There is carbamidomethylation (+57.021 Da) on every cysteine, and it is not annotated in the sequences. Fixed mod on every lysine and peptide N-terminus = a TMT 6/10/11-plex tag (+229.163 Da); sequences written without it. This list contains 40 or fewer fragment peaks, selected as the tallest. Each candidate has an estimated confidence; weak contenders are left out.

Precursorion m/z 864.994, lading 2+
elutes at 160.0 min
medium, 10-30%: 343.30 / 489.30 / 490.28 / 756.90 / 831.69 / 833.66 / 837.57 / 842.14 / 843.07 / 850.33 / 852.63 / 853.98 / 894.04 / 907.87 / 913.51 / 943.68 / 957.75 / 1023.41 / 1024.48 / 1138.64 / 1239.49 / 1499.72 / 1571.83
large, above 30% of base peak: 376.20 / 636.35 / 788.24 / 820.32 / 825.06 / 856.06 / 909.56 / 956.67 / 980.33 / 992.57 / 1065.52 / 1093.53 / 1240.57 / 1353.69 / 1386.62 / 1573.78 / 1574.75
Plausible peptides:
- LFTNDCIFLK (confidence 0.99)
Modifications: only the fixed ones | Calculated mass: 1727.9686 Da | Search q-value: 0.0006 | Precursor neutral mass: 1727.973 Da
Labelled peaks:
m/z 343.30: b1
m/z 376.20: y1
m/z 489.30: y2
m/z 490.28: b2
m/z 636.35: y3
m/z 820.32: b5
m/z 856.06: precursor-H2O++
m/z 909.56: y5
m/z 980.33: b6
m/z 1024.48: y6
m/z 1093.53: b7
m/z 1138.64: y7
m/z 1239.49: y8
m/z 1240.57: b8
m/z 1353.69: b9
m/z 1386.62: y9

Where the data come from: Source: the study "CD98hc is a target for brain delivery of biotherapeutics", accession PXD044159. Sample organism: Homo sapiens. Digested with trypsin. Fragmentation: CID; instrument: Orbitrap Fusion. Low-resolution MS/MS; allow 0.5 m/z on fragment masses.